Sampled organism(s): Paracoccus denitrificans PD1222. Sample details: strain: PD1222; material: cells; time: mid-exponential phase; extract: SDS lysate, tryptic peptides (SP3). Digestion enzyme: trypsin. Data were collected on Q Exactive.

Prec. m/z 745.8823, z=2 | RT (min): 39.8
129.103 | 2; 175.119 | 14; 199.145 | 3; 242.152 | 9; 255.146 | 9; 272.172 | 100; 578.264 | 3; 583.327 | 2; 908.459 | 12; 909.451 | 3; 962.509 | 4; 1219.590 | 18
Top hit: GEGTAILHEPVDPR (confidence 90%)
Monoisotopic mass: 1489.7525 Da | Share of listed intensity explained: 89% | Bond coverage: 4 of 13 | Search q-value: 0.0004
Peak labels: y1 at 175.119 | y2 at 272.172 | y5 at 583.327 | y8 at 962.509 | b9 at 908.459 | b12 at 1219.590 | y2-NH3 at 255.146